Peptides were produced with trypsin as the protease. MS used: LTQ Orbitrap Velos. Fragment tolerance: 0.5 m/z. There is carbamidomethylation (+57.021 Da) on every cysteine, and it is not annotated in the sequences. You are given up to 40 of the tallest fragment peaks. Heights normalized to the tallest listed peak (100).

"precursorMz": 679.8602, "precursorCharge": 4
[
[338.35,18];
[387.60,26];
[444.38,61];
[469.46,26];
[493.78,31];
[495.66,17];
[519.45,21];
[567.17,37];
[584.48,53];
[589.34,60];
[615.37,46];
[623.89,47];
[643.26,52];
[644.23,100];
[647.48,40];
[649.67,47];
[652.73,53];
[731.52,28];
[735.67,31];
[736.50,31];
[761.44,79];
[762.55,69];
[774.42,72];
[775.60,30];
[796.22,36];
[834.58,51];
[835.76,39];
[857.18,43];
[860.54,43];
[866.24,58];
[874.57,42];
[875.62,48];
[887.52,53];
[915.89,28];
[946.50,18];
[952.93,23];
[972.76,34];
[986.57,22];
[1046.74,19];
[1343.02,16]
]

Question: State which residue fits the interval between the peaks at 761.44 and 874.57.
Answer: Here the gap is 113.13, a match for leucine or isoleucine (L/I) with its residue mass of 113.08.

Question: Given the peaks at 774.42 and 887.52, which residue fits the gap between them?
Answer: Gap of 113.10 observed, consistent with residue mass 113.08 for leucine or isoleucine (L/I).

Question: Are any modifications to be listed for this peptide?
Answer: Yes, it bears oxidation on M9.

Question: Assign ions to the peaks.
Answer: 589.34 [y5], 761.44 [y7], 874.57 [y8], 495.66 [y9++], 1046.74 [y10], 866.24 [y16++], 915.89 [y17++], 338.35 [b5++], 774.42 [b6], 387.60 [b6++], 887.52 [b7], 444.38 [b7++], 986.57 [b8], 493.78 [b8++], 615.37 [b16+++], 796.22 [b21+++], 775.60 [b6 isotope]

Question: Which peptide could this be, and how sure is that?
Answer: RPTCCVLVM[+15.9949]LKPAKGDLTAEELAK (99%)

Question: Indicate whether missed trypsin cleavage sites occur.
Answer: Cleavage was missed after K14, for a total of 1.

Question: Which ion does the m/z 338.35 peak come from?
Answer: The peak at m/z 338.35 is the ion b5++, which here means the first 5 residues (RPTCC), charge 2+.

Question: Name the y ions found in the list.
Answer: y5, y7, y8, y9, y10, y16 and y17.